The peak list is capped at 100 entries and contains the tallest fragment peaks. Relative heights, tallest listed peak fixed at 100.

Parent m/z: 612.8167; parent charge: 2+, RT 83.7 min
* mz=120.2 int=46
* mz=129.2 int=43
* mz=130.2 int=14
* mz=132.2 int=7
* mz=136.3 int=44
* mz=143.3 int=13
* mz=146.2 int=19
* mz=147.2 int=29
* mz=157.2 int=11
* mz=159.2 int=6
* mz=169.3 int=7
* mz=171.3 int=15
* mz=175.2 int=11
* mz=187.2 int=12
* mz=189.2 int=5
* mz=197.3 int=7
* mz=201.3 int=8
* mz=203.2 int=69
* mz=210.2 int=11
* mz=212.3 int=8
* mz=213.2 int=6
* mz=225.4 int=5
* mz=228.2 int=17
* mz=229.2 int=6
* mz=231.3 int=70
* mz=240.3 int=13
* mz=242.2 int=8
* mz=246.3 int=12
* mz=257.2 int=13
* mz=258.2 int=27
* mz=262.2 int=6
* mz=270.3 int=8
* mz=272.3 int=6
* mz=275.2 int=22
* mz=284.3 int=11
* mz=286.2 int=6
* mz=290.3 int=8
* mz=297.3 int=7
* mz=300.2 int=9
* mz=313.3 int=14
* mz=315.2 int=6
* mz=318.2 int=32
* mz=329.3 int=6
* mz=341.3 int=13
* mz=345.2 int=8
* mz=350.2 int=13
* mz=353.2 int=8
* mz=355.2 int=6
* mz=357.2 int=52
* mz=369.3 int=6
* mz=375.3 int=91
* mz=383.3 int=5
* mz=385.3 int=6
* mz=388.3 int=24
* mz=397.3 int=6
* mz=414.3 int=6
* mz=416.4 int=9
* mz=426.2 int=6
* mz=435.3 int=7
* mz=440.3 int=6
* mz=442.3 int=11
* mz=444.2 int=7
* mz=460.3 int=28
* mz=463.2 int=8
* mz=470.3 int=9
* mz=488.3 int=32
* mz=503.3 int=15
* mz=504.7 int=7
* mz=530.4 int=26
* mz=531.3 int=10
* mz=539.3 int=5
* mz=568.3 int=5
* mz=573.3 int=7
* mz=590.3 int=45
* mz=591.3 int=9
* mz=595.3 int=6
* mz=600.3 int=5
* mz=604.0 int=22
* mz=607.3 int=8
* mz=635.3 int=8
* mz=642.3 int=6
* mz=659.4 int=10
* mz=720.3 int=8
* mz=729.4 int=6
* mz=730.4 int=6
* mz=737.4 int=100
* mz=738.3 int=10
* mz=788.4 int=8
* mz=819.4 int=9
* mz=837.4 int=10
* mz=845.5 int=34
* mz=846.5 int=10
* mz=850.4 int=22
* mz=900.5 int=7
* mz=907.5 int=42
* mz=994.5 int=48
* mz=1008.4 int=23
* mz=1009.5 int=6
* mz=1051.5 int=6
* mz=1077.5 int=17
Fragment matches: 147.2: y1, 275.2: y2, 388.3: y3, 503.3: y4, 590.3: y5, 737.4: y6, 369.3: y6^2, 850.4: y7, 907.5: y8, 994.5: y9, 1051.5: y10, 231.3: b2, 318.2: b3, 375.3: b4, 488.3: b5, 635.3: b6, 837.4: b8, 129.2: y1-H2O, 257.2: y2-H2O, 258.2: y2-NH3, 573.3: y5-NH3, 720.3: y6-NH3, 300.2: b3-H2O, 357.2: b4-H2O, 470.3: b5-H2O, 819.4: b8-H2O, 146.2: a1, 203.2: a2, 290.3: a3, 604.0: precursor-H2O^2, 120.2: imm(F), 591.3: y5 13C, 738.3: y6 13C
Rank 1: [Delta:H(2)C(2)]-FGSGLFSDLQK
ID confidence: highly likely
Other candidates: -
Theoretical neutral mass: 1223.6186 Da | Precursor error: +0.2 ppm | Matched intensity: 59% | Cleavages seen: 10 of 10 | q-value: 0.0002 | Source protein: Uncharacterized protein (SPN3US_0039, G5DED2) | Taxon: Salmonella phage | Stretches of unproven order: none

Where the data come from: Organism: Salmonella phage SPN3US. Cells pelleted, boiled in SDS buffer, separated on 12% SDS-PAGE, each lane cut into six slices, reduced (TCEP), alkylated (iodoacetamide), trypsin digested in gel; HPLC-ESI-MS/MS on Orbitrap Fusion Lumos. The sample: material: cells; medium: M9CA medium with glucose. The enzyme used for digestion was trypsin. MS instrument: Orbitrap Fusion Lumos. Fragment m/z values are accurate only to about 0.5.